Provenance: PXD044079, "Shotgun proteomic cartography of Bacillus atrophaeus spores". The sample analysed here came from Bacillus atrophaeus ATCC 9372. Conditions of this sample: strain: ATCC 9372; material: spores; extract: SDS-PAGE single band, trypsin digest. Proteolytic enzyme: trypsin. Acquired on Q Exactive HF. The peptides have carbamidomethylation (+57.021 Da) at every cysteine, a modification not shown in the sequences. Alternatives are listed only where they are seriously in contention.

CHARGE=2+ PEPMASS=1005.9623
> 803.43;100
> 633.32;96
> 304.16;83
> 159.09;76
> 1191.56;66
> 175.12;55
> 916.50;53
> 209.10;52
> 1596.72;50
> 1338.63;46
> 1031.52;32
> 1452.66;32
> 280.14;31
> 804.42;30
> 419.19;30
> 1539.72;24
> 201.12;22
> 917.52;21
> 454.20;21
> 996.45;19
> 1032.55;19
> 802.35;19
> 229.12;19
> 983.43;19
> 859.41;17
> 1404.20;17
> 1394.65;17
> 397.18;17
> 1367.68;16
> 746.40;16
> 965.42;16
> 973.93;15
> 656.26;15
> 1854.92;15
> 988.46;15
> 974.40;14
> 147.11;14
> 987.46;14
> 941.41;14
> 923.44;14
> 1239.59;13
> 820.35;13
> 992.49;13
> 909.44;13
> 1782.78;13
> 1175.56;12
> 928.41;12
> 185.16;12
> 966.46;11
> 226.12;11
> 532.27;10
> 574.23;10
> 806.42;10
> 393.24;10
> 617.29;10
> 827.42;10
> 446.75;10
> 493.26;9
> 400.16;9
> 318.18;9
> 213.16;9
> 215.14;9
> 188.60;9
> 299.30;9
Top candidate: EVWGSNFCDIGITIDER
P(correct): 99%
Mods: only the fixed ones | Chemical formula: C87H131N23O30S | Matched intensity: 60% | Protein match: N-acetyl-gamma-glutamyl-phosphate reductase (argC, A0ABM5LV04) | Residues: 285-301 | Taxon: Bacillus atrophaeus | Measured neutral mass: 2009.910 Da
Fragment assignments: imm(W) 159.09, y1 175.12, a2 201.12, internal-IT 215.14, b2 229.12, y2 304.16, b3-H2O 397.18, y3 419.19, b4-H2O 454.20, y4 532.27, y5 633.32, b6-NH3 656.26, y6 746.40, b7-H2O 802.35, y7 803.43, b7 820.35, y8 916.50, y9 1031.52, y10 1191.56, y11 1338.63, y12 1452.66, y13 1539.72, y14 1596.72, y15 1782.78